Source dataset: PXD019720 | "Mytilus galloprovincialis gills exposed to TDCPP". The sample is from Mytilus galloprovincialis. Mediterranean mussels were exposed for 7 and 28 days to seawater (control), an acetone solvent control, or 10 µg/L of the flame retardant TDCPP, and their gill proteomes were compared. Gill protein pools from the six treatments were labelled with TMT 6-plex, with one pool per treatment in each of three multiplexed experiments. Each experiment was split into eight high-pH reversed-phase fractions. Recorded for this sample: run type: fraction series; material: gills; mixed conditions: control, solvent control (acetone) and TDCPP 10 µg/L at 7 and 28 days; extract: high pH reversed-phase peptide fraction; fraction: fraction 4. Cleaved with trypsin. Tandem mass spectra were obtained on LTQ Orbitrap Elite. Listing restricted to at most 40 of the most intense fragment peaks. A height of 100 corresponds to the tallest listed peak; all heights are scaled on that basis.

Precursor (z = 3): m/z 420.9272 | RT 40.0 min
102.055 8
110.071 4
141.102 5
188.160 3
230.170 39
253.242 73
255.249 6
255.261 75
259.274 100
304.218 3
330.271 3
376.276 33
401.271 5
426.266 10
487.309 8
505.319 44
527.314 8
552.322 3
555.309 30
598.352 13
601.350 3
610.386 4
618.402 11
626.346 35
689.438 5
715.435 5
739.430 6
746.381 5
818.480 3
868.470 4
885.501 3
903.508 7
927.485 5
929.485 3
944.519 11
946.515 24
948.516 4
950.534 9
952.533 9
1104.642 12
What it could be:
#1 [TMT6plex]-GREAIEK[TMT6plex] (98%)
Chemical formula: C49[13C]8H99N13[15N]2O16
Calculated mass: 1259.7603 Da
Cleavages seen: 5 of 6
Measured neutral mass: 1259.760 Da
Stretches of unproven order: G1-R2
Matched peaks:
102.055 8 immonium E
110.071 4 none
141.102 5 none
188.160 3 none
230.170 39 cleaved tag
253.242 73 none
255.249 6 none
255.261 75 none
259.274 100 none
304.218 3 none
330.271 3 none
376.276 33 y1
401.271 5 none
426.266 10 b2-NH3
487.309 8 y2-H2O
505.319 44 y2
527.314 8 none
552.322 3 none
555.309 30 b3-NH3
598.352 13 none
601.350 3 none
610.386 4 none
618.402 11 y3
626.346 35 b4-NH3
689.438 5 y4
715.435 5 none
739.430 6 b5-NH3
746.381 5 none
818.480 3 y5
868.470 4 b6-NH3
885.501 3 b6
903.508 7 none
927.485 5 none
929.485 3 none
944.519 11 none
946.515 24 none
948.516 4 none
950.534 9 none
952.533 9 none
1104.642 12 none